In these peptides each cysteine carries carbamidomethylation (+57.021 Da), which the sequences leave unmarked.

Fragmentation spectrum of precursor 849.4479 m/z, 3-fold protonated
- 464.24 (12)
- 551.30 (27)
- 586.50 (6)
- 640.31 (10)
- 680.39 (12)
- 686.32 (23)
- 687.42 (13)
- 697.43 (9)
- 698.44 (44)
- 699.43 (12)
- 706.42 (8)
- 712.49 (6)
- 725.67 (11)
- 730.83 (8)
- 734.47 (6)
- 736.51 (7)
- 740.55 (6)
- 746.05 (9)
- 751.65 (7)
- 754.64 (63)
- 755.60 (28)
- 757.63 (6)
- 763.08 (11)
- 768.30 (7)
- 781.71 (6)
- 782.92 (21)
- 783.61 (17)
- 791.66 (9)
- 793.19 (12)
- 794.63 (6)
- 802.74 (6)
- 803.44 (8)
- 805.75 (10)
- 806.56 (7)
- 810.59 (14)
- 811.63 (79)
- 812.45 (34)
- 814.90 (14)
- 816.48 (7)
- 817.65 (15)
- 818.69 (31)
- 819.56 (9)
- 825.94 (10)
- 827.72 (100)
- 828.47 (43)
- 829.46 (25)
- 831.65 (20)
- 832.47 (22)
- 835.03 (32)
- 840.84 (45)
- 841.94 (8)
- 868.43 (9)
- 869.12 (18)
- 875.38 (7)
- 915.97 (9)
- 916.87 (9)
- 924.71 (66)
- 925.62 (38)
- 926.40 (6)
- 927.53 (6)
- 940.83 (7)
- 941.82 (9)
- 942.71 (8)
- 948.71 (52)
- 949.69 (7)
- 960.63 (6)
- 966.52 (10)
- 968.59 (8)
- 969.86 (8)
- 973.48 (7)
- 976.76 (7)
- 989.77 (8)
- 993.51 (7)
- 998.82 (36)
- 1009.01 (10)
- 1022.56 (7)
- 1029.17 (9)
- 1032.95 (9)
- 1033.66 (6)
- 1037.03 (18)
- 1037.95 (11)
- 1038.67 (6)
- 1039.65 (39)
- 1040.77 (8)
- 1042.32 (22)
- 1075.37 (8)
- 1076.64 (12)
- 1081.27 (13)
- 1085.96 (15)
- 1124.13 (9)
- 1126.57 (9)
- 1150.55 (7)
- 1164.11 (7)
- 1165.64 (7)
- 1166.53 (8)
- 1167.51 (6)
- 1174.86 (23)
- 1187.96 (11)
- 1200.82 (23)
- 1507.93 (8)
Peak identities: 464.24 y4; 551.30 y5 +S; 698.44 y6 +F; 1507.93 y13; 754.64 y13^2; 1032.95 y18^2; 1174.86 y20^2 +RQ; 1039.65 b9; 998.82 b17^2; 1042.32 b18^2 +S; 1085.96 b19^2 +S; 1200.82 b21^2 +ET; 989.77 b17-H2O^2; 680.39 y6-H2O or b6-NH3; 783.61 a7 or y20^3; 811.63 y7 or b7; 868.43 y15^2 or b15^2; 924.71 y8 or b8; 699.43 y6 isotope; 1040.77 b9 isotope
Candidate peptides:
  VVRQTLNIDPEDELILFSSETK, 99%
Molecular formula: C112H184N28O39
Precursor error: -2.2 ppm
Share of listed intensity explained: 33%
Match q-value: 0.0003

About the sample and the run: Origin (species): Bacillus subtilis subsp. subtilis str. 168. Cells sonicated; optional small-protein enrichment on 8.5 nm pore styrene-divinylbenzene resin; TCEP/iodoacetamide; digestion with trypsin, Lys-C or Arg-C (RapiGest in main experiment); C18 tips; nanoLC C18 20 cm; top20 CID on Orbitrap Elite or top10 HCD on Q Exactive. Sample conditions: strain: 168 trp+; material: cells; extract: Lys-C digest; method: LTQ Orbitrap Elite, CID. Proteins were proteolysed with trypsin. Fragment ions were generated by CID. Fragment m/z values are accurate only to about 0.5.